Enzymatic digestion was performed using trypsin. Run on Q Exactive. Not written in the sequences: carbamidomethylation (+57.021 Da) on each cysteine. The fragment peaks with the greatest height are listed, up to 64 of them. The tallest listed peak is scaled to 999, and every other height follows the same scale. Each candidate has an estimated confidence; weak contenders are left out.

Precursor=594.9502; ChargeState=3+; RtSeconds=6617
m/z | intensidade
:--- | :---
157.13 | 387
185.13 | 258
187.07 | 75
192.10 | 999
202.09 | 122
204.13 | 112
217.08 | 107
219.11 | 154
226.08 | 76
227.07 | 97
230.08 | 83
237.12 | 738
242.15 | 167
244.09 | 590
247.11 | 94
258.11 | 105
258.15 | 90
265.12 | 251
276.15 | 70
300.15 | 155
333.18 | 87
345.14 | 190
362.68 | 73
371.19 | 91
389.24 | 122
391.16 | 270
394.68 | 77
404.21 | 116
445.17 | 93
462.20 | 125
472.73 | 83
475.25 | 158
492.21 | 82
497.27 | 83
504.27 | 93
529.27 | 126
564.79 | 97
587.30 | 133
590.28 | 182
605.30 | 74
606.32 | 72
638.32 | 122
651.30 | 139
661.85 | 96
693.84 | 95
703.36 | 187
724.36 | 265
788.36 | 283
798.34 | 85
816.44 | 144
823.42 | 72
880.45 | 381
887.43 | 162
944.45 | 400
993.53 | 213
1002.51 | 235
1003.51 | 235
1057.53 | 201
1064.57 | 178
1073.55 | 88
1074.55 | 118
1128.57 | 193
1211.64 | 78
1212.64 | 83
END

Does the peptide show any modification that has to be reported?
Yes, the peptide is modified: oxidation on M11.

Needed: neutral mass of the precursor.
Applying (m/z − 1.00728) × 3 yields 1781.829 Da.

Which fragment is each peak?
276.15 -> y2 +EK, 389.24 -> y3 +L, 504.27 -> y4 +D, 651.30 -> y5 +M(ox), 788.36 -> y6 +H, 394.68 -> y6^2, 887.43 -> y7 +V, 944.45 -> y8 +G, 472.73 -> y8^2, 1057.53 -> y9 +L, 529.27 -> y9^2, 1128.57 -> y10 +A, 564.79 -> y10^2, 638.32 -> y11^2 +F, 265.12 -> b2 +YT, 258.15 -> y2-18, 587.30 -> y5-64, 724.36 -> y6-64, 362.68 -> y6-64^2, 880.45 -> y8-64, 993.53 -> y9-64, 497.27 -> y9-64^2, 1064.57 -> y10-64, 1211.64 -> y11-64, 606.32 -> y11-64^2, 693.84 -> y12-17^2, 247.11 -> b2-18, 237.12 -> a2, 345.14 -> internal TDQ, 391.16 -> internal DQF, 462.20 -> internal DQFA, 1212.64 -> y11-64 isotope

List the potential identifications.
YTDQFALGVHM(ox)DLEK (0.99)
Probable co-eluting peptide: LAGELLDAAEGK [z=2] - 185.13 -> b2, 204.13 -> y2, 242.15 -> b3, 333.18 -> y3, 371.19 -> b4, 404.21 -> y4, 475.25 -> y5, 590.28 -> y6, 703.36 -> y7, 816.44 -> y8, 1002.51 -> y10, 1073.55 -> y11